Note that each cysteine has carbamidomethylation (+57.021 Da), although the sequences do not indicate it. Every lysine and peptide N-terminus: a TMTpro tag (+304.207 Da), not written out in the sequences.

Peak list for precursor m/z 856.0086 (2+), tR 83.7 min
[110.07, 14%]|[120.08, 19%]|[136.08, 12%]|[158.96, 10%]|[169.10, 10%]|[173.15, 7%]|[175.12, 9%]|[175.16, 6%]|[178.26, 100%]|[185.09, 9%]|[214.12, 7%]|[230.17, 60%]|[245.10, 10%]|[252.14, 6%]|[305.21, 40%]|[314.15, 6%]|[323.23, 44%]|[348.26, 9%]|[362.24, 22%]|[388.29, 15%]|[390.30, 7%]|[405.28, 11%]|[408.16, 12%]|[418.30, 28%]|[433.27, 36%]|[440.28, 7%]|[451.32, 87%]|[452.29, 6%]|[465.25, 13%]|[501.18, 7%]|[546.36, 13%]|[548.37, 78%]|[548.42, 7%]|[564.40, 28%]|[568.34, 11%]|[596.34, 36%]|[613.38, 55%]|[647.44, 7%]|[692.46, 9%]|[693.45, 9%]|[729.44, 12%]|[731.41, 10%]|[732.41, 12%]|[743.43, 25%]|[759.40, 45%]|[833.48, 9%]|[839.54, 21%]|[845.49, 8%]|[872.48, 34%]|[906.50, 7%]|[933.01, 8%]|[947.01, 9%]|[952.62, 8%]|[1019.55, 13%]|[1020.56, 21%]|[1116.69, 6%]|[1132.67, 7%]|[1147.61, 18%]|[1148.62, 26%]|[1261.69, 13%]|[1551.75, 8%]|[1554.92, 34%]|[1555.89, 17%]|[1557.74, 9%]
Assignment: YQYLFQIK
Conf.: 40%
Close rivals: YQYFLQIK, probability 30%
Two adjacent residues could be the other way round.
Fragment ions under the best match:
  451.32 y1+
  564.40 y2+
  692.46 y3+
  839.54 y4+
  952.62 y5+
  596.34 b2+
  759.40 b3+
  872.48 b4+
  1019.55 b5+
  1147.61 b6+
  440.28 a1+
  568.34 a2+
  731.41 a3+
  120.08 imm. F
  136.08 imm. Y
  305.21 whole tag

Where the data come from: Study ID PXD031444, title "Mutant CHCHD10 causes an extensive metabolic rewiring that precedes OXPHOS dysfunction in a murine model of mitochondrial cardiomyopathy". Source organism: Mus musculus. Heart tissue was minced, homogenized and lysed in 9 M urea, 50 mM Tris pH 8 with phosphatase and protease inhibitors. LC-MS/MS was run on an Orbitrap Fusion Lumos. Recorded for this sample: material: heart. Digestion enzyme: trypsin. Measured on Orbitrap Fusion Lumos (HCD).